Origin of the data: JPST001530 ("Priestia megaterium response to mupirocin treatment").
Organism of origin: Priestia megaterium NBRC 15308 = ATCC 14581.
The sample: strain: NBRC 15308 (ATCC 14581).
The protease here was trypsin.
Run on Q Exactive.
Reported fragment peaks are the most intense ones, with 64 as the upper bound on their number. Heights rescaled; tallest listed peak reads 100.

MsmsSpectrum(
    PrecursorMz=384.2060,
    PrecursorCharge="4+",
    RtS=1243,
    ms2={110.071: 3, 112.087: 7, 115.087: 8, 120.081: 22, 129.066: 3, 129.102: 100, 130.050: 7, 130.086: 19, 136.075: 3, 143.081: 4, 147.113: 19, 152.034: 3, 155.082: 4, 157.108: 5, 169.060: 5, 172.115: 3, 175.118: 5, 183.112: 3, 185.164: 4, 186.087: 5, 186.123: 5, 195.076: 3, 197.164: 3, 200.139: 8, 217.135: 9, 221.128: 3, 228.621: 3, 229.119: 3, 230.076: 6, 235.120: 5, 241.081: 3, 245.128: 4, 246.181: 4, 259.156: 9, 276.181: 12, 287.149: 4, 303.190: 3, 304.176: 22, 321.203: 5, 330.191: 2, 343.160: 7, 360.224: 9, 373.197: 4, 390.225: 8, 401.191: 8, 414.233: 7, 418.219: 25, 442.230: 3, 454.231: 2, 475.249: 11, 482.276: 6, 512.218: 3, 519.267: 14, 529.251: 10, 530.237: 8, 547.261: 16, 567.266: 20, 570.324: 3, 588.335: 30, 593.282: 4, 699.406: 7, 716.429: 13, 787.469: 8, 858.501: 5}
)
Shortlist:
* RFNEEAAKLDNVK (99%)
Mass error: +0.1 ppm; Explained intensity: 73%; Bonds covered: 11 of 12; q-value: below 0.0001; Protein match: Thiol peroxidase (tpx, A0A0B6AM22); Residues the ladder does not order: R1-F2
Identified fragments:
147.113	y1 +K
246.181	y2 +V
360.224	y3 +N
475.249	y4 +D
588.335	y5 +L
716.429	y6 +K
787.469	y7 +A
858.501	y8 +A
304.176	b2 +RF
418.219	b3 +N
547.261	b4 +E
129.102	y1-H2O
130.086	y1-NH3
570.324	y5-H2O
699.406	y6-NH3
287.149	b2-NH3
401.191	b3-NH3
529.251	b4-H2O
530.237	b4-NH3
276.181	a2
390.225	a3
519.267	a4
115.087	int(AA-CO)
143.081	int(AA)
200.139	int(AK)
229.119	int(LD)
230.076	int(DN)
343.160	int(LDN)
442.230	int(LDNV)
112.087	imm(R-NH3)
120.081	imm(F)